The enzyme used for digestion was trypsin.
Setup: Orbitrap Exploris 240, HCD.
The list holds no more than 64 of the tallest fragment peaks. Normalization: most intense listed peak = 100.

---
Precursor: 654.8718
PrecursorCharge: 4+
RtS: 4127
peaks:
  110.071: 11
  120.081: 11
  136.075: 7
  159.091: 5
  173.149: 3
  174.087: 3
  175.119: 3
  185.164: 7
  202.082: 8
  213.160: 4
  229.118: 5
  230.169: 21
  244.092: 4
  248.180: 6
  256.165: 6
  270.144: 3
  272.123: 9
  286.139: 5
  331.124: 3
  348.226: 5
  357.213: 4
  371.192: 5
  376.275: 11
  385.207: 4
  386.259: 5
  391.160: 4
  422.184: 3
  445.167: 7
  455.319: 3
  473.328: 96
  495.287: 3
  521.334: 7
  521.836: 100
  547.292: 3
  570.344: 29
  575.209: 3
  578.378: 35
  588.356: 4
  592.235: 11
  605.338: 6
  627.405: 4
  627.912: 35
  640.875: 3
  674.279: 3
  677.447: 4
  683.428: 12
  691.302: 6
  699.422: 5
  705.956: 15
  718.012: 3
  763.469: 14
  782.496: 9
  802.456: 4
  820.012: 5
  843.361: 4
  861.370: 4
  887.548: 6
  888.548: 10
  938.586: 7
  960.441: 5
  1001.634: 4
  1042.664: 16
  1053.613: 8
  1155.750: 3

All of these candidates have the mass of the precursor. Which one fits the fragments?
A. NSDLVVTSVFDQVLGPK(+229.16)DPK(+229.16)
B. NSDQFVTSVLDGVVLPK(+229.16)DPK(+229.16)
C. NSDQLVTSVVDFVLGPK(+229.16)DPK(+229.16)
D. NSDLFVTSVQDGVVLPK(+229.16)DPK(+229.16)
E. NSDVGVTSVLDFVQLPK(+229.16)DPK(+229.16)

Candidate B, NSDQFVTSVLDGVVLPK(+229.16)DPK(+229.16). In terms of matched b and y ions, the counts are 7 for A, 17 for B, 8 for C, 13 for D and 9 for E.

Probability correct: 99%
Marked peaks: [(120.081, "imm. F"), (174.087, "a2"), (185.164, "int(VL-CO)"), (202.082, "b2"), (213.160, "int(VL)"), (229.118, "int(LD)"), (230.169, "whole tag"), (244.092, "int(DQ)"), (256.165, "int(GVV)"), (272.123, "int(DGV)"), (286.139, "int(LDG)"), (331.124, "int(SDQ)"), (348.226, "y5+++"), (371.192, "int(DGVV)"), (376.275, "y1"), (385.207, "int(VLDG)"), (391.160, "int(DQF)"), (445.167, "b4"), (455.319, "y2-H2O"), (473.328, "y2"), (521.836, "y5++"), (570.344, "y3-H2O"), (575.209, "b5-NH3"), (578.378, "y6++"), (588.356, "y3"), (592.235, "b5"), (627.912, "y7++"), (674.279, "b6-NH3"), (677.447, "y8++"), (683.428, "int(LPK(+229.16)D)"), (691.302, "b6"), (705.956, "y9++"), (763.469, "y10++"), (820.012, "y11++"), (861.370, "b8-H2O"), (960.441, "b9-H2O"), (1042.664, "y5"), (1155.750, "y6")]